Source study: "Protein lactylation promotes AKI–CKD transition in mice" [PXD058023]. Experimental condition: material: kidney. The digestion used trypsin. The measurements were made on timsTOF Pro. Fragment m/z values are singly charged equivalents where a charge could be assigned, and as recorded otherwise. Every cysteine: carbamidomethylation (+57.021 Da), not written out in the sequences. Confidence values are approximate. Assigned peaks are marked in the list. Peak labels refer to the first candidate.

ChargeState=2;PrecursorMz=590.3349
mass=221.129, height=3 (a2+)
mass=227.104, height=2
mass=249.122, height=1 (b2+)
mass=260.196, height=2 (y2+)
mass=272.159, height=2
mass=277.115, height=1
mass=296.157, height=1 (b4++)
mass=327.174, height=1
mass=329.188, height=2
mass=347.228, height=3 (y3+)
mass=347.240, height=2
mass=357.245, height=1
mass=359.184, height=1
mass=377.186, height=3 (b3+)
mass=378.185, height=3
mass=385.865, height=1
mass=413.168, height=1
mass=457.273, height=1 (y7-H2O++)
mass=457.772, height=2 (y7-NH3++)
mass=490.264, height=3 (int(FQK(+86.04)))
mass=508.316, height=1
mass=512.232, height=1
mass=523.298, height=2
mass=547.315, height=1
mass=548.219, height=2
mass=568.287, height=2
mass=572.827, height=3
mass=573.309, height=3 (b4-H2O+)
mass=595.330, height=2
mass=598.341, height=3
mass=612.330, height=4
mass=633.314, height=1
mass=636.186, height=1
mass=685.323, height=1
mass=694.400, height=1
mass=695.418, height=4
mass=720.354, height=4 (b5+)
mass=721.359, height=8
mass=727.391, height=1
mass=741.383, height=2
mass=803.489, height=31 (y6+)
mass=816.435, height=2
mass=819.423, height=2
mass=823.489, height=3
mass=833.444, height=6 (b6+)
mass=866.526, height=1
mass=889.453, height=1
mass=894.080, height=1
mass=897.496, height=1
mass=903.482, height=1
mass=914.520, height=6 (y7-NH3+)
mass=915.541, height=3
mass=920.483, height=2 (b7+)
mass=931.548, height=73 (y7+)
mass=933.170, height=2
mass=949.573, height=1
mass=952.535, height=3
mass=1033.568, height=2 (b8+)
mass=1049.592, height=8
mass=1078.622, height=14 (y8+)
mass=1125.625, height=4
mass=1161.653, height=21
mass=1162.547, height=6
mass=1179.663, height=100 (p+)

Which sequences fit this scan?
TFQK(+86.04)EISLK
Probability: 90%
Next best: none found

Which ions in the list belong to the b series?
b2, b3, b4, b5, b6, b7 and b8.

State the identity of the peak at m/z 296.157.
The peak at m/z 296.157 comes from b4++, that is, the first 4 residues (TFQK), charge 2+.

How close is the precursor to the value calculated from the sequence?
The error is +0.5 ppm, given a calculated m/z of 590.3346.

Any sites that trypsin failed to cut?
Zero.